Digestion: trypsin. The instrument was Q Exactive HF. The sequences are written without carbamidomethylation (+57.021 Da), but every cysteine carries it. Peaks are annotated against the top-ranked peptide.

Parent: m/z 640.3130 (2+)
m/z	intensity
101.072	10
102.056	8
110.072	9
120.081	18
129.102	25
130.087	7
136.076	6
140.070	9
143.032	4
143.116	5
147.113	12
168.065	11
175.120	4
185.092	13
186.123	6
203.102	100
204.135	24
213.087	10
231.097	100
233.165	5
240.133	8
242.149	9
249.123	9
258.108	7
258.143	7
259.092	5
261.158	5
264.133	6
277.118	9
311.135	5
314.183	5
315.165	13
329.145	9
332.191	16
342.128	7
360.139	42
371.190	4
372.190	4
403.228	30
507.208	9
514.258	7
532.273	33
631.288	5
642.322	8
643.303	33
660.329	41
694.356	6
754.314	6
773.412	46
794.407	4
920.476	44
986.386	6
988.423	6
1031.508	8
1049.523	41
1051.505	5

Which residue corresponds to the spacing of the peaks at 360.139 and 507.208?
The gap is 147.069, which matches phenylalanine (F), residue mass 147.068.

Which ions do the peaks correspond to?
Q immonium	101.072
E immonium	102.056
F immonium	120.081
y1-H2O	129.102
y1-NH3	130.087
y1	147.113
y2-H2O	186.123
a2	203.102
y2	204.135
b2-H2O	213.087
b2	231.097
int(FL-CO)	233.165
int(LQ)	242.149
int(EF-CO)	249.123
int(QE)	258.108
int(EE)	259.092
int(FL)	261.158
int(EF)	277.118
int(QEA-H2O)	311.135
y3-H2O	314.183
y3-NH3	315.165
int(QEA)	329.145
y3	332.191
b3-H2O	342.128
b3	360.139
int(LQE)	371.190
y4	403.228
b4	507.208
y5-H2O	514.258
y5	532.273
y6-H2O	642.322
y6-NH3	643.303
y6	660.329
y7	773.412
y8	920.476
y9-H2O	1031.508
y9	1049.523

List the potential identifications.
TEEFLQEAQGK, probability 0.99